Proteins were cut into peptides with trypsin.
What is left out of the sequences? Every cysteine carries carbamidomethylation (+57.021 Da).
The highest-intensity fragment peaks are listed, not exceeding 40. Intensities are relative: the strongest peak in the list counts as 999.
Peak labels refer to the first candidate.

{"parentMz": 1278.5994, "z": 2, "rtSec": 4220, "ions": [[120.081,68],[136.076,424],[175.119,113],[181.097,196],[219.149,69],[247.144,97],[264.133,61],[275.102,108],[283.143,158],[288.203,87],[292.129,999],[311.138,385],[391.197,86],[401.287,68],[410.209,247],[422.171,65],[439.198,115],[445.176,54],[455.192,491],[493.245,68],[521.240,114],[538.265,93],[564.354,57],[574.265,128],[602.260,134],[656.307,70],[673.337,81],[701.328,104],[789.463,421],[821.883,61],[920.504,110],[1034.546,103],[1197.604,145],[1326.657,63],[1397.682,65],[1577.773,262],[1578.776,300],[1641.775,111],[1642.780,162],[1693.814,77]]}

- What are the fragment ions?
  292.129	b2
455.192	b3
136.076	immonium Y
789.463	y6
311.138	YF internal
1578.776	y13-CH4SO iso1
1577.773	y13-CH4SO
410.209	YFV internal
1642.780	y13 iso1
283.143	YF-CO internal
1197.604	y9
602.260	b4
574.265	a4
439.198	QYF internal
175.119	y1
1641.775	y13
920.504	y7
275.102	b2-NH3
701.328	b5
1034.546	y8
247.144	FV internal
538.265	QYFV internal
288.203	y2
673.337	a5
219.149	FV-CO internal
401.287	y3
120.081	immonium F
1397.682	y11
1326.657	y10
264.133	a2
564.354	y4
445.176	PM(ox)AE internal

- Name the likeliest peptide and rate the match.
  YQYFVVDPM(ox)AEYNMPQYILR
Certainty: secure, 99%
Other contenders: none in contention

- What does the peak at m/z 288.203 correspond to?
  Assignment for m/z 288.203: y2, i.e. the last 2 residues (LR), charge 1+.